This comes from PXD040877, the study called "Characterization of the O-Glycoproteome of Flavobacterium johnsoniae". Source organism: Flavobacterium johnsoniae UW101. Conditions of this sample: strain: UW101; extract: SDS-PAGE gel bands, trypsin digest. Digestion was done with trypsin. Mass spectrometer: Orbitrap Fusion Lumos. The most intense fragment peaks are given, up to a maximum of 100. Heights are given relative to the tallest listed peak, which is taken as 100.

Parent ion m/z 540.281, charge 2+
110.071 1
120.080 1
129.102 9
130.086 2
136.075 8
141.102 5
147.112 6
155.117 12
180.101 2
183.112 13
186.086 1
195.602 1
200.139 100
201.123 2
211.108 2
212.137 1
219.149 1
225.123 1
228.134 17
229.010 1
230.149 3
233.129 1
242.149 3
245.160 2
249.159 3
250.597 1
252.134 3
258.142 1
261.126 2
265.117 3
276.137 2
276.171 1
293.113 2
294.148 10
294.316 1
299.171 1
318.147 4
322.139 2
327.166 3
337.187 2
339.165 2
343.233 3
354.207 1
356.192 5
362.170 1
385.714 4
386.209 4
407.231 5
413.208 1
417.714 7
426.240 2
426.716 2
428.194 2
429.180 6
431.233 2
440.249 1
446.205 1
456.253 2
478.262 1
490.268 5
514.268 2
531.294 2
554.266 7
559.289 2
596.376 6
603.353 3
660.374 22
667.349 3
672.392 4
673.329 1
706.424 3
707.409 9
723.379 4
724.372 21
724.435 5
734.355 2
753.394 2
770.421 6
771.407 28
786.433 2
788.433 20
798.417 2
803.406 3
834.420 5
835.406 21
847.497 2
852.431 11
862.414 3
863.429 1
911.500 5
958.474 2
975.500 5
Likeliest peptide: NIQGLM[Oxidation]IM[Oxidation]K
Confidence: firm
Other contenders: none close
Modified residues: oxidation on M6 and oxidation on M8
Chemical formula: C45H82N12O14S2
Cleavages seen: 7 of 8
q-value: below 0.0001
Protein: Acriflavin resistance protein (Fjoh_4285, A5FBY4)
Protein positions: 84-92
Organism: Flavobacterium johnsoniae
Measured neutral mass: 1078.547 Da
Fragment matches:
- 129.102: y(1)-H2O
- 130.086: y(1)-NH3
- 147.112: y(1)
- 186.086: int(QG)
- 200.139: a(2)
- 211.108: b(2)-NH3
- 228.134: b(2)
- 230.149: y(2)-CH4SO
- 233.129: int(LM[Oxidation]-CO)
- 242.149: int(IQ)
- 261.126: int(LM[Oxidation])
- 276.137: y(2)-H2O
- 294.148: y(2)
- 299.171: int(IQG)
- 318.147: int(GLM[Oxidation])
- 339.165: b(3)-NH3
- 343.233: y(3)-CH4SO
- 356.192: b(3)
- 407.231: y(3)
- 413.208: b(4)
- 426.716: y(7)²⁺
- 431.233: int(GLM[Oxidation]I)
- 446.205: int(QGLM[Oxidation])
- 490.268: y(4)-CH4SO
- 554.266: y(4)
- 603.353: y(5)-CH4SO
- 660.374: y(6)-CH4SO
- 667.349: y(5)
- 673.329: b(6)
- 724.372: y(6)
- 788.433: y(7)-CH4SO
- 835.406: y(7)-NH3
- 852.431: y(7)